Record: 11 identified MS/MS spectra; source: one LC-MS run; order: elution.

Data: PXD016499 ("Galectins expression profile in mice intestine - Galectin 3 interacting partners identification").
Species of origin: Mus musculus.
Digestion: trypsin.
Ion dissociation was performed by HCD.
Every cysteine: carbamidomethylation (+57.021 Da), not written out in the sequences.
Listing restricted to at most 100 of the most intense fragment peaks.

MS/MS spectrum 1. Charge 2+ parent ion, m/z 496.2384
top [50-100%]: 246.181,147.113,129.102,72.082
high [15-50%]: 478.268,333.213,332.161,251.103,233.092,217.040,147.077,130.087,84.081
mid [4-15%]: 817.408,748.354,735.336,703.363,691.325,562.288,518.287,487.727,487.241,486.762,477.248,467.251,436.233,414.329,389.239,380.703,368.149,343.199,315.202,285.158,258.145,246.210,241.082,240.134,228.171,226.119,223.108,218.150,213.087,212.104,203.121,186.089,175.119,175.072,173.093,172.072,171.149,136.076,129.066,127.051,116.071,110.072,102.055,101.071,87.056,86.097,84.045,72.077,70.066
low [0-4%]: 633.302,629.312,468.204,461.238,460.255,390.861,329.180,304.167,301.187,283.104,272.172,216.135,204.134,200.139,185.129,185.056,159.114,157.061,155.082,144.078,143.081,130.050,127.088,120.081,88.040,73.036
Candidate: SSNGQELEK - 98%
Fragment assignments: 84.045 (immonium E-H2O), 84.081 (immonium K-NH3), 86.097 (immonium L/I), 87.056 (immonium N), 101.071 (immonium Q), 102.055 (immonium E), 129.102 (y1-H2O), 130.087 (y1-NH3), 147.077 (a2), 147.113 (y1), 157.061 (b2-H2O), 175.072 (b2), 258.145 (y2-H2O), 389.239 (y3), 487.727 (prec-NH3++), 518.287 (y4), 629.312 (y5-NH3), 703.363 (y6), 817.408 (y7)

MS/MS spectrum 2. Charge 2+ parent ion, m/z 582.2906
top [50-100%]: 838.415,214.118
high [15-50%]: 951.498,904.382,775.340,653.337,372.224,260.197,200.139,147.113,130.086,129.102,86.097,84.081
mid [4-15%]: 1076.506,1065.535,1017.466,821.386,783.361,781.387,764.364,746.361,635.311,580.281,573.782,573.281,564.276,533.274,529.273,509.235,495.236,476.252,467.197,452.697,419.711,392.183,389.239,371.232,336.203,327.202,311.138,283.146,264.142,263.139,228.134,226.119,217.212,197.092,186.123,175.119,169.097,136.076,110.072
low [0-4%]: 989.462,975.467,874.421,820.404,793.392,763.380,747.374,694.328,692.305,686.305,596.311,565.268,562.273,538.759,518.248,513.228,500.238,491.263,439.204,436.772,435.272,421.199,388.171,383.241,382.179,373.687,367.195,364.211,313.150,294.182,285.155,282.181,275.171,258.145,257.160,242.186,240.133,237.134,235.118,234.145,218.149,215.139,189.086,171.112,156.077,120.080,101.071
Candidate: KERDMDELK - 99%
Fragment assignments: 84.081 (immonium K-NH3), 86.097 (immonium L/I), 129.102 (y1-H2O), 130.086 (y1-NH3), 147.113 (y1), 240.133 (b2-H2O), 242.186 (y2-H2O), 258.145 (b2), 260.197 (y2), 371.232 (y3-H2O), 388.171 (b6++), 389.239 (y3), 452.697 (b7++), 509.235 (b8++), 518.248 (y8++), 529.273 (b4), 573.281 (prec-H2O++), 573.782 (prec-NH3++), 635.311 (y5), 775.340 (b6), 904.382 (b7), 1017.466 (b8)
Likely also present: VNIGQGSHPQK/2 at m/z 582.81, with 214.118 (b2), 275.171 (y2), 327.202 (b3), 372.224 (y3), 596.311 (y5), 653.337 (y6), 793.392 (b8), 838.415 (y8), 951.498 (y9)

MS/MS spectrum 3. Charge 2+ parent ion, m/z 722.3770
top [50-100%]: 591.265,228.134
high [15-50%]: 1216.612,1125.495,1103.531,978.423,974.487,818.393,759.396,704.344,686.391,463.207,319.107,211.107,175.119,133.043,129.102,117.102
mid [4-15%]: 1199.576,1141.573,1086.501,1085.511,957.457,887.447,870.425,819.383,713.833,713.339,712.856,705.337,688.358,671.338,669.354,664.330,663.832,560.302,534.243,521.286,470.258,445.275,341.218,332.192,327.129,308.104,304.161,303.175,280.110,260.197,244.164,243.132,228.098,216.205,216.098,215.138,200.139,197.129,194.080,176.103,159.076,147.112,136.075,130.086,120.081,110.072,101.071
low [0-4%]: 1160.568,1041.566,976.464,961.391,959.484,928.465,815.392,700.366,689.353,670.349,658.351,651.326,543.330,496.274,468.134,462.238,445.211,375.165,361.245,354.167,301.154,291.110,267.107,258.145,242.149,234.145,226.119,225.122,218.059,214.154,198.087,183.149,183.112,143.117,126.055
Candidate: VQIESQAQDLGQK - 99%
Fragment assignments: 101.071 (immonium Q), 129.102 (y1-H2O), 130.086 (y1-NH3), 147.112 (y1), 198.087 (int(SQ-H2O)), 200.139 (a2), 211.107 (b2-NH3), 214.154 (int(QI-CO)), 215.138 (int(IE-CO)), 216.098 (int(SQ)), 225.122 (int(IE-H2O)), 228.134 (b2), 242.149 (int(QI)), 243.132 (int(IE)), 258.145 (y2-NH3), 332.192 (y3), 341.218 (b3), 445.275 (y4), 470.258 (b4), 560.302 (y5), 663.832 (y12-H2O++), 664.330 (y12-NH3++), 670.349 (y6-H2O), 671.338 (y6-NH3), 688.358 (y6), 759.396 (y7), 870.425 (y8-NH3), 887.447 (y8), 957.457 (y9-NH3), 974.487 (y9), 1085.511 (y10-H2O), 1086.501 (y10-NH3), 1103.531 (y10), 1199.576 (y11-NH3), 1216.612 (y11)
Likely also present: TGCFCNLGACQR/2 at m/z 722.30, with 159.076 (b2), 175.119 (y1), 303.175 (y2), 319.107 (b3), 463.207 (y3), 534.243 (y4), 591.265 (y5), 704.344 (y6), 818.393 (y7), 978.423 (y8), 1125.495 (y9)

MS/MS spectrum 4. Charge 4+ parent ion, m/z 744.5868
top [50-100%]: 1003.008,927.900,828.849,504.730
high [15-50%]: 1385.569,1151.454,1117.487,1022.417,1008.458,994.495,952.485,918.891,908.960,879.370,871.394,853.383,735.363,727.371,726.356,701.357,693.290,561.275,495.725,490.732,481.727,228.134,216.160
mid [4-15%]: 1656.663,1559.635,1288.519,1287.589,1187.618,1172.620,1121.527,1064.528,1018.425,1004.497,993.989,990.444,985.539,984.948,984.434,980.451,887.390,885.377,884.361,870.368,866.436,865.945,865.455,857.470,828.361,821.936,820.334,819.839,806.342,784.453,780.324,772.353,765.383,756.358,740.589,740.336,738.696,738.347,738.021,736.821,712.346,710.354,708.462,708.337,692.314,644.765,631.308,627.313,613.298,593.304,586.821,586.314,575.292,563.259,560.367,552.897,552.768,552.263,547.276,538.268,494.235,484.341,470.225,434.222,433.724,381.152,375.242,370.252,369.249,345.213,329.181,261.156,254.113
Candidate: EGGHIVYDHLPTPSSPHESENEECVR - 99%
Fragment assignments: 381.152 (b4), 434.222 (y3), 470.225 (int(PTPSS)), 494.235 (b5), 495.725 (b9-H2O++), 504.730 (b9++), 552.263 (b10-H2O++), 552.768 (b10-H2O++ 13C), 552.897 (y14+++), 561.275 (b10++), 563.259 (y4), 575.292 (b6-H2O), 593.304 (b6), 644.765 (y10++), 692.314 (y5), 693.290 (y11++), 738.347 (b7-H2O), 740.336 (prec-NH3++++), 740.589 (prec-NH3++++ 13C), 756.358 (b7), 780.324 (y13++), 806.342 (y6), 819.839 (y14-H2O++), 820.334 (y14-NH3++), 828.849 (y14++), 853.383 (b8-H2O), 870.368 (y15-H2O++), 871.394 (b8), 879.370 (y15++), 918.891 (y16-H2O++), 927.900 (y16++), 980.451 (a9), 984.434 (y17++), 990.444 (b9-H2O), 1008.458 (b9), 1022.417 (y8), 1121.527 (b10), 1151.454 (y9), 1288.519 (y10), 1385.569 (y11), 1559.635 (y13), 1656.663 (y14)

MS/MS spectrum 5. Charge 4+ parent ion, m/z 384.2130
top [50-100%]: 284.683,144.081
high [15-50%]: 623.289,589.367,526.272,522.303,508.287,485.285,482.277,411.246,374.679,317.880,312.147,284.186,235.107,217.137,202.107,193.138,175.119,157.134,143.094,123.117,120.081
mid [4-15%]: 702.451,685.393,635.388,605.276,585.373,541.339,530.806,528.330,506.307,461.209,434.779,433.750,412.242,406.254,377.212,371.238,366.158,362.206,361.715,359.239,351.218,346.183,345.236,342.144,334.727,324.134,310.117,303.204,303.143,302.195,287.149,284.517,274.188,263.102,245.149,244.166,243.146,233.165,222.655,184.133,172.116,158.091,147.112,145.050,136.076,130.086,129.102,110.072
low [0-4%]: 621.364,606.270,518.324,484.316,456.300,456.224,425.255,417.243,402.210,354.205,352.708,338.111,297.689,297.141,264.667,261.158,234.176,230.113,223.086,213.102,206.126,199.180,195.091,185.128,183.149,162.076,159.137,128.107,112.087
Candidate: QTMIPPLGHDLRR - 90%
Fragment assignments: 110.072 (immonium H), 112.087 (immonium R-NH3), 158.091 (y1-NH3), 175.119 (y1), 222.655 (y3++), 230.113 (b2), 354.205 (y9+++), 377.212 (y6++), 433.750 (y7++), 456.224 (b4-H2O), 482.277 (y8++), 530.806 (y9++)

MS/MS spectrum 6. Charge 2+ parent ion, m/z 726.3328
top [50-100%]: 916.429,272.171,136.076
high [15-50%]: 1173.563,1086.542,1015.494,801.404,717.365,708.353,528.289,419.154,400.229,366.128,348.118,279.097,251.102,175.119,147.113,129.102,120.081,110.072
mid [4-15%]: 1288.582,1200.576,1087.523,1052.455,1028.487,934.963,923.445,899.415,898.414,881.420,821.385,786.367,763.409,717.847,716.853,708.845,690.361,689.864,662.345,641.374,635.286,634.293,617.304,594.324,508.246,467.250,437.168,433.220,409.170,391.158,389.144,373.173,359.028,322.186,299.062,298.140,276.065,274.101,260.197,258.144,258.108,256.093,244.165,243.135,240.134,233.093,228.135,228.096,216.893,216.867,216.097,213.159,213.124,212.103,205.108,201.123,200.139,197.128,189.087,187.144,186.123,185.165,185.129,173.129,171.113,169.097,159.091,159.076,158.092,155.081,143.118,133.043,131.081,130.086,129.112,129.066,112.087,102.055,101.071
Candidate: YDSAVDCLQQPR - 99%
Fragment assignments: 101.071 (immonium Q), 112.087 (immonium R-NH3), 129.112 (immonium R), 131.081 (int(SA-CO)), 133.043 (immonium C(cam)), 136.076 (immonium Y), 143.118 (int(AV-CO)), 158.092 (y1-NH3), 159.076 (int(SA)), 171.113 (int(AV)), 175.119 (y1), 240.134 (int(SAV-H2O)), 251.102 (a2), 256.093 (int(DSA-H2O)), 258.144 (int(SAV)), 272.171 (y2), 274.101 (int(DSA)), 276.065 (int(DC)), 279.097 (b2), 348.118 (b3-H2O), 366.128 (b3), 373.173 (int(DSAV)), 400.229 (y3), 409.170 (a4), 419.154 (b4-H2O), 437.168 (b4), 508.246 (y8++), 528.289 (y4), 641.374 (y5), 801.404 (y6), 898.414 (y7-H2O), 899.415 (y7-NH3), 916.429 (y7), 1015.494 (y8), 1086.542 (y9), 1173.563 (y10), 1288.582 (y11)

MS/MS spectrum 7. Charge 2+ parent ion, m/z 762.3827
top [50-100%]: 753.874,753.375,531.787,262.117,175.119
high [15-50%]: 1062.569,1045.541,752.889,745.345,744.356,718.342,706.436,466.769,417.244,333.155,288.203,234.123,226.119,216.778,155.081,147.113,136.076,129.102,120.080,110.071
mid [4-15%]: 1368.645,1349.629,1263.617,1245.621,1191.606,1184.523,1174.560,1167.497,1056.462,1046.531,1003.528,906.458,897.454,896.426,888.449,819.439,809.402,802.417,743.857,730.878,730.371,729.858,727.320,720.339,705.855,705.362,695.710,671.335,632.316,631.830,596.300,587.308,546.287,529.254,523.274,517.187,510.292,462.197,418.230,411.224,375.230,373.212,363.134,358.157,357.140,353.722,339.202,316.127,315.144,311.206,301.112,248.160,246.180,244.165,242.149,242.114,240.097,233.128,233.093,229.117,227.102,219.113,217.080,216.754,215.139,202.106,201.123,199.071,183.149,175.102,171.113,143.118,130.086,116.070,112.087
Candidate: NFAEPGSDVYLRR - 98%
Fragment assignments: 112.087 (immonium R-NH3), 120.080 (immonium F), 136.076 (immonium Y), 155.081 (int(PG)), 175.119 (y1), 219.113 (int(FA)), 227.102 (int(EP)), 234.123 (a2), 242.114 (int(PGS)), 262.117 (b2), 315.144 (b3-H2O), 316.127 (b3-NH3), 333.155 (b3), 357.140 (int(PGSD)), 462.197 (b4), 523.274 (y9-NH3++), 531.787 (y9++), 587.308 (y10-H2O++), 596.300 (y10++), 631.830 (y11++), 705.362 (y12++), 706.436 (y5), 753.375 (prec-H2O++), 753.874 (prec-NH3++), 1045.541 (y9-NH3), 1062.569 (y9), 1191.606 (y10), 1245.621 (y11-NH3), 1349.629 (b12)

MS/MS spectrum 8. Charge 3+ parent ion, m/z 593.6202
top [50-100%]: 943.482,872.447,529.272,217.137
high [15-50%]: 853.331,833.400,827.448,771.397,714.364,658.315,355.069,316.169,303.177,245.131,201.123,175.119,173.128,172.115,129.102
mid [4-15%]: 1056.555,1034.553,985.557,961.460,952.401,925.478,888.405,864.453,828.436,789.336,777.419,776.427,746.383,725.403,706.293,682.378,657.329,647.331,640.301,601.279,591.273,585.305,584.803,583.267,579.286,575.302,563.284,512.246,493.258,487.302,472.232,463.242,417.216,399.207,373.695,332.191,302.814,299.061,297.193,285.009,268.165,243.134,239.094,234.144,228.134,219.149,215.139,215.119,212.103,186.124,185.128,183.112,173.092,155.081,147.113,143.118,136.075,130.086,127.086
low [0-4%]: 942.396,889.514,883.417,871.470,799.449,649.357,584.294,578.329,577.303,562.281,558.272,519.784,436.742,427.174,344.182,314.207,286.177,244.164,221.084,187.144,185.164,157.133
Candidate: KLEDDILVM[Oxidation]DDQNSK - 90%
Fragment assignments: 129.102 (y1-H2O), 130.086 (y1-NH3), 147.113 (y1), 234.144 (y2), 427.174 (y7++), 583.267 (b5-H2O), 591.273 (y5), 601.279 (b5), 706.293 (y6), 714.364 (b6), 789.336 (y7-CH4SO), 799.449 (a7), 827.448 (b7), 853.331 (y7), 888.405 (y8-CH4SO), 952.401 (y8)
Likely also present: MLATLEPEQR/2 at m/z 594.31, with 175.119 (y1), 245.131 (b2), 303.177 (y2), 316.169 (b3), 417.216 (b4), 529.272 (y4), 658.315 (y5), 771.397 (y6), 872.447 (y7), 943.482 (y8)

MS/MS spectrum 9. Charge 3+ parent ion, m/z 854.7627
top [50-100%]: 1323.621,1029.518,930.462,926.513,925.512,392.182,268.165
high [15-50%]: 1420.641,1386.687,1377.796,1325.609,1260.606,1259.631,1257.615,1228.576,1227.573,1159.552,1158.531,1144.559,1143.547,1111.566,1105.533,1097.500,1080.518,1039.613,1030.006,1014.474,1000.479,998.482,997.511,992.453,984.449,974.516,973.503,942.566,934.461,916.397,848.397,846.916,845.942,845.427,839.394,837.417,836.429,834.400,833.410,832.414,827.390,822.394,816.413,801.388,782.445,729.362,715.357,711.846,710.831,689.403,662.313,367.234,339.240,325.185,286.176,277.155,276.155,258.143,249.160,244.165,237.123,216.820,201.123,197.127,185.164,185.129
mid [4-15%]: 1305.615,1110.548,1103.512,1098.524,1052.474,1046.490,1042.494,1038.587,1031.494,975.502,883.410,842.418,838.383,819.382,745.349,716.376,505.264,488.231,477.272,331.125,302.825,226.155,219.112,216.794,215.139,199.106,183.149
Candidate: YLDIPKM[Oxidation]LDAEDIVNTARPDEK - 99%
Fragment assignments: 249.160 (a2), 258.143 (y2-H2O), 276.155 (y2), 277.155 (b2), 392.182 (b3), 488.231 (y4), 505.264 (b4), 710.831 (b12++), 715.357 (y6), 729.362 (y13++), 816.413 (y7), 834.400 (y15-H2O++), 930.462 (y8), 973.503 (b8-NH3), 1029.518 (y9), 1105.533 (b9), 1111.566 (y20-CH4SO++), 1143.547 (y20++), 1159.552 (b10-NH3), 1257.615 (y11), 1305.615 (b11), 1386.687 (y12), 1420.641 (b12)

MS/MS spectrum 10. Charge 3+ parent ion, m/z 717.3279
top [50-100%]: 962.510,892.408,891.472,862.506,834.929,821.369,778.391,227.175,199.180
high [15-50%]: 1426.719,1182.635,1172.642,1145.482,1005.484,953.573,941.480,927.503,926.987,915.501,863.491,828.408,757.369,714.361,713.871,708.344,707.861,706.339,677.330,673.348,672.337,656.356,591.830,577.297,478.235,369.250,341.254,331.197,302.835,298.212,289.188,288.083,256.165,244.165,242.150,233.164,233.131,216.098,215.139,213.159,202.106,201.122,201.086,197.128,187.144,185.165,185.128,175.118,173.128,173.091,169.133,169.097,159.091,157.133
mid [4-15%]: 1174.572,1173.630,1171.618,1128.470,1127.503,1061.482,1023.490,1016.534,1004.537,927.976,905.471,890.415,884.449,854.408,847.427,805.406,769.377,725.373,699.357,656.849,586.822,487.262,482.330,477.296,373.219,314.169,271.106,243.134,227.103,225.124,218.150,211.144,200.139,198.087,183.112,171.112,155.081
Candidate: AELGNSGDWSQIADEVM[Oxidation]SPK - 99%
Fragment assignments: 159.091 (immonium W), 173.091 (a2), 201.086 (b2), 244.165 (y2), 314.169 (b3), 331.197 (y3), 478.235 (y4), 577.297 (y5), 706.339 (y6), 757.369 (y7-CH4SO), 821.369 (y7), 828.408 (y8-CH4SO), 892.408 (y8), 1005.484 (y9), 1128.470 (b11-NH3), 1145.482 (b11)

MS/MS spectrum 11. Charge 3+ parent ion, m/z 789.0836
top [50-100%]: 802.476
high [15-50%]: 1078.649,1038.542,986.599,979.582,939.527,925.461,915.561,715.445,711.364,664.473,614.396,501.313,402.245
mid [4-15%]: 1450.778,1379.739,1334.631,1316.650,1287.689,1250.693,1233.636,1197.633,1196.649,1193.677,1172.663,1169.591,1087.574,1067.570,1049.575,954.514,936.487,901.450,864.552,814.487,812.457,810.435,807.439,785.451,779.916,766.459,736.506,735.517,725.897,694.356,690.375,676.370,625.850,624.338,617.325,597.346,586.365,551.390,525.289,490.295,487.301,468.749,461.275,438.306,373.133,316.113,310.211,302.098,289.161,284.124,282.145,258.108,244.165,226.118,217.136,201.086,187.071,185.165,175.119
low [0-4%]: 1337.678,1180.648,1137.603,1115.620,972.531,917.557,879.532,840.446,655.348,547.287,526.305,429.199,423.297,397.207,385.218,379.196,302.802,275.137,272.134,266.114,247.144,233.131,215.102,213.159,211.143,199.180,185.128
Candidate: NKPPSPPAFIFMIDVSYSNIK - 90%
Fragment assignments: 226.118 (b2-NH3), 397.207 (y7-NH3++), 461.275 (y4), 468.749 (b9++), 525.289 (b10++), 624.338 (y5), 655.348 (b12-H2O++), 711.364 (y6), 810.435 (y7), 925.461 (y8), 936.487 (b9), 1038.542 (y9), 1049.575 (b10), 1169.591 (y10), 1196.649 (b11), 1316.650 (y11)
Likely also present: KPLVIIAEDVDGEALSTLVLNR/3 at m/z 789.12, with 175.119 (y1), 289.161 (y2), 402.245 (y3), 438.306 (b4), 501.313 (y4), 551.390 (b5), 614.396 (y5), 664.473 (b6), 715.445 (y6), 802.476 (y7), 864.552 (b8), 915.561 (y8), 979.582 (b9), 986.599 (y9), 1078.649 (b10), 1172.663 (y11), 1193.677 (b11), 1250.693 (b12), 1287.689 (y12), 1379.739 (b13), 1450.778 (b14)